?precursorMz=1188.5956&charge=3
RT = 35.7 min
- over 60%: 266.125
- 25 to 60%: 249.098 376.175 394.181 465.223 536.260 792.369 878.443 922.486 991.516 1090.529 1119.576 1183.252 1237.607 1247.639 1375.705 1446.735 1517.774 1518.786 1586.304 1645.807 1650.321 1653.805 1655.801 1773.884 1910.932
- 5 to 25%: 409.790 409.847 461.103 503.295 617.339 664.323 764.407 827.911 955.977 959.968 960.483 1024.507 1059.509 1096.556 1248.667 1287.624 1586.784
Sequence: HQQAAQQQAVHQQAVHQQAAQQQLNFNTNLR - 0.99
Molecular formula: C149H235N55O48; Calculated mass: 3562.7639 Da; Precursor mass error: +0.3 ppm; Intensity explained: 73%; Bonds covered: 20 of 30; Species: Plasmodium falciparum; Measured neutral mass: 3562.765 Da
Peak labels: 503.30: y4+, 617.34: y5+ +N, 764.41: y6+ +F, 878.44: y7+ +N, 991.52: y8+ +L, 1119.58: y9+ +Q, 1247.64: y10+ +Q, 1375.71: y11+ +Q, 1446.74: y12+ +A, 1517.77: y13+ +A, 1645.81: y14+ +Q, 1773.88: y15+ +Q, 1910.93: y16+ +H, 955.98: y16++, 1237.61: y21++, 266.13: b2+ +HQ, 394.18: b3+ +Q, 465.22: b4+ +A, 536.26: b5+ +A, 664.32: b6+ +Q, 792.37: b7+ +Q, 1090.53: b10+ +QAV, 1653.81: b15+, 959.97: b17++ +HQ, 1059.51: b19++ +QA, 1096.56: y19-NH3++, 249.10: b2-NH3+, 376.18: b3-H2O+, 1518.79: y13+ isotope

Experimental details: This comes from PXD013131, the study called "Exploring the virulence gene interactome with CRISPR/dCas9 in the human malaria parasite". Sample: Plasmodium falciparum 3D7. The study identifies proteins associated with var virulence gene regulatory elements in Plasmodium falciparum by targeting a tagged, catalytically inactive Cas9 to var promoters or introns, cross-linking, and immunoprecipitating chromatin for label-free proteomics. A non-targeted dCas9 strain served as background control, with replicate immunoprecipitations per strain. Experimental condition: strain: 3D7. Enzymatic digestion was performed using trypsin. Fragment spectra were generated by HCD and measured on Q Exactive HF-X.